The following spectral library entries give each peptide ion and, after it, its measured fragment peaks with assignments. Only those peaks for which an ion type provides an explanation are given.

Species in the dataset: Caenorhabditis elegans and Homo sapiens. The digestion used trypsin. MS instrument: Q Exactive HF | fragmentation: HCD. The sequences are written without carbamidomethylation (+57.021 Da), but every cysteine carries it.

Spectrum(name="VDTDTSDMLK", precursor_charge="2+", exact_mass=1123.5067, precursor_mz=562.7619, mz_values=np.array([84.081, 86.097, 88.040, 104.053, 129.102, 130.086, 147.113, 171.077, 187.108, 189.087, 199.072, 215.103, 217.082, 242.186, 245.132, 247.075, 260.197, 286.104, 304.114, 314.098, 316.151, 318.129, 332.109, 334.106, 391.237, 419.141, 433.157, 435.155, 446.707, 447.191, 504.223, 506.265, 593.296, 676.338, 694.345, 791.362, 809.373, 892.411, 910.420, 1007.437, 1025.447]), intensity_values=np.array([85, 71, 42, 80, 166, 165, 394, 130, 966, 190, 103, 999, 365, 52, 37, 46, 269, 55, 181, 71, 60, 59, 54, 106, 338, 122, 64, 81, 45, 39, 129, 154, 254, 40, 534, 50, 300, 63, 519, 201, 447]), annotation=["K-NH3 immonium", "L/I immonium", "D immonium", "M immonium", "y1-H2O", "y1-NH3", "y1", "internal TS-H2O", "a2", "internal TS", "internal DT-H2O", "b2", "internal DT", "y2-H2O", "internal ML", "internal DM", "y2", "internal DTS-H2O", "internal DTS", "internal DTD-H2O", "b3", "internal TDT", "internal DTD", "internal SDM", "y3", "internal DTSD", "internal DTDT", "internal TSDM", "y8-H2O²⁺", "internal SDML", "y9-H2O²⁺", "y4", "y5", "y6-H2O", "y6", "y7-H2O", "y7", "y8-H2O", "y8", "y9-H2O", "y9"])
How sure: firm, 99%

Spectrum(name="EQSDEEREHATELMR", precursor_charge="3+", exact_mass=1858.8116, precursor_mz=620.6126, mz_values=np.array([158.092, 175.119, 240.098, 241.080, 258.110, 419.245, 548.291, 561.726, 571.795, 597.247, 614.609, 636.312, 649.337, 691.828, 700.834, 720.374, 758.349, 792.863, 793.356, 801.864, 857.386, 985.389]), intensity_values=np.array([88, 449, 466, 100, 105, 142, 75, 108, 158, 75, 200, 231, 369, 83, 326, 293, 217, 82, 98, 999, 166, 103]), annotation=["y1-NH3", "y1", "b2-H2O", "b2-NH3", "b2", "y3", "y4", "b9-H2O²⁺", "y9²⁺", "b10-H2O²⁺", "precursor-H2O³⁺", "y10²⁺", "y5", "y11-H2O²⁺", "y11²⁺", "y6", "y12²⁺", "y13-H2O²⁺", "y13-NH3²⁺", "y13²⁺", "y14-NH3²⁺", "b8-H2O"])
How sure: firm, 99%